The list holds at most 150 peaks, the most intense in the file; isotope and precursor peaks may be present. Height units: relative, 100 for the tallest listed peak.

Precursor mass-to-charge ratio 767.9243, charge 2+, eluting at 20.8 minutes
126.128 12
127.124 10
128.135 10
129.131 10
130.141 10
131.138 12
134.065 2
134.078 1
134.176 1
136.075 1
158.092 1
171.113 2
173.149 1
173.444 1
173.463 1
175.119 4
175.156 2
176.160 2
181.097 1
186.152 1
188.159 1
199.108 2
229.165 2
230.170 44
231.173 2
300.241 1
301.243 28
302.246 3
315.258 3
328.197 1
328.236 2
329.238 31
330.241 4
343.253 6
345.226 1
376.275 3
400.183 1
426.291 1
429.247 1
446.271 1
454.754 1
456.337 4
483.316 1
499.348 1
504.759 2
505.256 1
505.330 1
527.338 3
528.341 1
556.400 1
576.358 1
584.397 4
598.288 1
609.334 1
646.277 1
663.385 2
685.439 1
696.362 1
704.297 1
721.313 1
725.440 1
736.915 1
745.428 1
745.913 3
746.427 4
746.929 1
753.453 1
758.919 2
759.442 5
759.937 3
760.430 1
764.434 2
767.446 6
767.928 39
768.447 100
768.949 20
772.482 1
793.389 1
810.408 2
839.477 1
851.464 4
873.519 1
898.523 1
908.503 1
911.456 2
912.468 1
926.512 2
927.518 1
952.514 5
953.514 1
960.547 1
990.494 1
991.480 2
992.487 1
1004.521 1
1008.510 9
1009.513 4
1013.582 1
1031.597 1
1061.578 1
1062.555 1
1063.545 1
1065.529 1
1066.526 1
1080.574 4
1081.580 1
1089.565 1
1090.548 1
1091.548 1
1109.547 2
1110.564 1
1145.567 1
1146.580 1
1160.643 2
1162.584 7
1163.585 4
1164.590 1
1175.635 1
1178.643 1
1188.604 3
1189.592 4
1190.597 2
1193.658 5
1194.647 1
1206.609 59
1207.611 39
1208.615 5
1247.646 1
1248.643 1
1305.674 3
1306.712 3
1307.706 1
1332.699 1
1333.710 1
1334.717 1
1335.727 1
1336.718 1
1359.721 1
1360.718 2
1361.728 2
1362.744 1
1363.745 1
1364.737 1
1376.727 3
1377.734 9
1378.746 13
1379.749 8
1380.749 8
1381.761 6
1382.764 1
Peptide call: (tmt)-VPTPTNSYTGIR 0.99
Molecular formula: C65[13C]4H112N17[15N]O21 | Calculated mass: 1533.8354 Da | Share of listed intensity explained: 56% | Bond coverage: 11 of 11 | Observed mass: 1533.834 Da | Residues whose order the peaks leave open: none
Fragment annotation:
mz,ion
126.128,reporter
127.124,reporter
128.135,reporter
129.131,reporter
130.141,reporter
131.138,reporter
136.075,imm Y
158.092,y(1)-NH3
171.113,int. GI
175.119,y(1)
181.097,int. PT-H2O
199.108,int. PT
230.170,tag ion
231.173,tag ion isotope
301.243,a(1)
302.246,a(1) isotope
328.197,y(3)-NH3
329.238,b(1)
330.241,b(1) isotope
345.226,y(3)
400.183,int. PTNS
426.291,b(2)
429.247,y(4)-NH3
446.271,y(4)
504.759,y(9)++
505.256,y(9)++ isotope
527.338,b(3)
528.341,b(3) isotope
609.334,y(5)
696.362,y(6)
725.440,b(5)
758.919,p-H2O++
767.928,p++
793.389,y(7)-NH3
810.408,y(7)
839.477,b(6)
898.523,a(7)
908.503,b(7)-H2O
911.456,y(8)
926.512,b(7)
927.518,b(7) isotope
990.494,y(9)-H2O
991.480,y(9)-NH3
992.487,y(9)-NH3 isotope
1008.510,y(9)
1009.513,y(9) isotope
1061.578,a(8)
1089.565,b(8)
1091.548,y(10)-H2O
1109.547,y(10)
1188.604,y(11)-H2O
1189.592,y(11)-NH3
1190.597,y(11)-NH3 isotope
1206.609,y(11)
1207.611,y(11) isotope
1208.615,y(11) 2nd isotope
1247.646,b(10)
1248.643,b(10) isotope
1360.718,b(11)
1361.728,b(11) isotope
Further peaks fit a co-eluting peptide: (tmt)-LLQTSTSAEK(tmt)/2 at m/z 768.45, with y(1) 376.275, b(2) 456.337, y(3) 576.358, b(3) 584.397, y(4) 663.385, b(4) 685.439, y(5) 764.434, y(6) 851.464, b(6) 873.519, y(7) 952.514, b(8) 1031.597, y(8) 1080.574, y(9) 1193.658

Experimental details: Sample from Arabidopsis thaliana. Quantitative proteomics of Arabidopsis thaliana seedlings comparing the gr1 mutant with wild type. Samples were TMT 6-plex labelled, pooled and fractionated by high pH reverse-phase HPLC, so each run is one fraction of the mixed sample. Liquid nitrogen grinding, urea lysis, TCA precipitation, trypsin digestion, TMT 6-plex labelling, high pH RP-HPLC into 18 fractions, nanoLC-MS/MS on Q Exactive with EASY-nLC 1000. Recorded for this sample: material: seedling. Proteolysis was carried out with trypsin. Instrument: Q Exactive; fragmentation: HCD.